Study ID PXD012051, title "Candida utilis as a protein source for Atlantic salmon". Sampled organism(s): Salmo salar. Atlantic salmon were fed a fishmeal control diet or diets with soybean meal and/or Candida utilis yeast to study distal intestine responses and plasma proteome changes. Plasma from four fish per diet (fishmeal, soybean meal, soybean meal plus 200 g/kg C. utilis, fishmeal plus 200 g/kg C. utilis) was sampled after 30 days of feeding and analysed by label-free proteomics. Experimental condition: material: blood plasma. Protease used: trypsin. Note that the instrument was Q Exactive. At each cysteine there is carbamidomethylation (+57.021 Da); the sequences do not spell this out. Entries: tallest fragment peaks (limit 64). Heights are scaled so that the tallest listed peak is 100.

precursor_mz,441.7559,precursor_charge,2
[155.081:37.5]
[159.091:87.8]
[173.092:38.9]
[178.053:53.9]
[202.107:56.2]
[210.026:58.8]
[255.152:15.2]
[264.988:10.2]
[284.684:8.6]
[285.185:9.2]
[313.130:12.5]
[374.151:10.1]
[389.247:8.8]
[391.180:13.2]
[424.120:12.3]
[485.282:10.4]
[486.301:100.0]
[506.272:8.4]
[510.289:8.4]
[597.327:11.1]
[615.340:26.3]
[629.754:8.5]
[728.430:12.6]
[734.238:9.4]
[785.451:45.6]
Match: PGLEPLTR
Estimated probability: 99%
Lower-ranked matches: n/a
Molecular formula: C39H67N11O12
Monoisotopic mass: 881.4971 Da
Error: +0.2 ppm
Bond coverage: 5 of 7
Measured neutral mass: 881.497 Da
Peak assignments:
155.081: b2
389.247: y3
486.301: y4
597.327: y5-18
615.340: y5
728.430: y6
785.451: y7